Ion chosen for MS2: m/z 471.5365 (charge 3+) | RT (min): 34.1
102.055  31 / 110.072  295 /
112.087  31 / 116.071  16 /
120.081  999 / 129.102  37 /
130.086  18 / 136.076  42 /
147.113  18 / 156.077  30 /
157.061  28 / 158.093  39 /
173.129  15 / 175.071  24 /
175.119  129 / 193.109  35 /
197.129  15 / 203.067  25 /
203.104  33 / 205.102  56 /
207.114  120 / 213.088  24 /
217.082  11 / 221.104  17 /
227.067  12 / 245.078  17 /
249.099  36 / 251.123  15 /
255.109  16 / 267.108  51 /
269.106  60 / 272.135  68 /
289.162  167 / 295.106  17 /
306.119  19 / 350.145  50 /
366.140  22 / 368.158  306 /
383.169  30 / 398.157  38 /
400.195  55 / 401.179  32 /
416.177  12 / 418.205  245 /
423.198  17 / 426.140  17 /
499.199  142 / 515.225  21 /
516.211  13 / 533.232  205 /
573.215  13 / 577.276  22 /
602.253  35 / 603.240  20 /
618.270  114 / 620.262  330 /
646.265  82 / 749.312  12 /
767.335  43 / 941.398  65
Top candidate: TEHMFFSDENR
Confidence: very strong
Mods: none; Monoisotopic mass: 1411.5827 Da; Mass error: +3.5 ppm; Matched intensity: 83%; Backbone bonds with an ion: 8 of 10
Assignments:
m/z 120.081: imm. F
m/z 620.262: y5
m/z 368.158: b3
m/z 110.072: imm. H
m/z 418.205: y3
m/z 533.232: y4
m/z 289.162: y2
m/z 499.199: b4
m/z 175.119: y1
m/z 618.270: a5
m/z 646.265: b5
m/z 272.135: y2-NH3
m/z 269.106: internal HM
m/z 400.195: y3-H2O
m/z 267.108: internal EH
m/z 350.145: b3-H2O
m/z 767.335: y6
m/z 158.093: y1-NH3
m/z 249.099: internal EH-H2O
m/z 602.253: y5-H2O
m/z 203.104: a2
m/z 401.179: y3-NH3
m/z 112.087: imm. R-NH3
m/z 102.055: imm. E
m/z 203.067: internal SD
m/z 213.088: b2-H2O
m/z 175.071: internal SD-CO
m/z 515.225: y4-H2O
m/z 603.240: y5-NH3
m/z 245.078: internal DE
m/z 516.211: y4-NH3
m/z 416.177: internal HMF
m/z 227.067: internal DE-H2O
m/z 217.082: internal DE-CO

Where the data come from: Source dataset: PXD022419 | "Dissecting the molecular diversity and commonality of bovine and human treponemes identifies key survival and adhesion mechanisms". Experimental condition: organism: Treponema pedis; material: cell pellet. Enzyme: trypsin. The data come from Q Exactive.